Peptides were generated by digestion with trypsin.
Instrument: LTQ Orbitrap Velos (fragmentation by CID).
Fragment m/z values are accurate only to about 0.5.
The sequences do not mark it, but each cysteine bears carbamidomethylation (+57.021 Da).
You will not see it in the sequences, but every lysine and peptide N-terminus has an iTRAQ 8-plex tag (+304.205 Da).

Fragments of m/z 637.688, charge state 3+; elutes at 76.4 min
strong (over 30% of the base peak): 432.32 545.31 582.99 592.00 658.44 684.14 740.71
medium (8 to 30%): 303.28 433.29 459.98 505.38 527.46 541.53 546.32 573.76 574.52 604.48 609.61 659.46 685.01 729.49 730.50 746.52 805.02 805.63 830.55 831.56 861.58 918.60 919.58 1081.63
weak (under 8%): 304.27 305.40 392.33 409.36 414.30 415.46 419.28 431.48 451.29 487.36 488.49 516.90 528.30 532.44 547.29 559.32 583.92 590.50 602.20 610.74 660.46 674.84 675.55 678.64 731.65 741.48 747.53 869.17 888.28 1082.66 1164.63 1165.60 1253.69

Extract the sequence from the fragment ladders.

The precursor ion at m/z 637.688 carries charge 3+, so its neutral mass is 1910.042 Da.

Beginning at water plus a proton (19.018), read the y ions from the C-terminus:
y2 303.28: +284.26 = a gap that could be F + H, or H + M(+15.99), or Q + R
y3 432.32: +129.04 = E
y4 545.31: +112.99 = L/I
y5 658.44: +113.13 = L/I
y6 729.49: +71.05 = A
y7 830.55: +101.06 = T
y(n) 1165.60: +335.05 = an unassigned stretch
MH+ minus the last y ion: 745.45 = an unassigned stretch

Here is the b series, read from the N-terminus and starting from a proton (1.007):
b1 392.33: +391.32 = S with the terminal +304.21
b2 505.38: +113.05 = L/I
b4 746.52: +241.14 = a gap that could be L/I + Q
b5 861.58: +115.06 = D
b6 918.60: +57.02 = G
b7 1081.63: +163.03 = Y
b9 1253.69: +172.06 = a gap that could be A + T, or D + G

Partial sequence: SL<241.14>DGYTALLE<284.26>. I and L are not distinguished.

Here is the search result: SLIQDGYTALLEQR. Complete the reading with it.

Gap 241.14 -> IQ (241.143)
Gap 284.26 -> QR (284.160)
Its calculated mass is 1910.042 Da, and the precursor gives 1910.042.

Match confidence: confident
Peak labels: 303.28: y2, 392.33: b1, 414.30: y3-H2O, 432.32: y3, 433.29: y3 isotope, 459.98: b6^2+, 487.36: b2-H2O, 505.38: b2, 516.90: y9-H2O^2+, 532.44: b7-H2O^2+, 541.53: b7^2+, 545.31: y4, 546.32: y4 isotope, 574.52: y10-H2O^2+, 582.99: b8-H2O^2+, 590.50: a3, 592.00: b8^2+, 658.44: y5, 659.46: y5 isotope, 684.14: b10^2+, 729.49: y6, 730.50: y6 isotope, 740.71: b11^2+, 746.52: b4, 747.53: b4 isotope, 805.02: b12^2+, 830.55: y7, 831.56: y7 isotope, 861.58: b5, 869.17: b13^2+, 918.60: b6, 919.58: b6 isotope, 1081.63: b7, 1082.66: b7 isotope, 1164.63: b8-H2O, 1165.60: y10, 1253.69: b9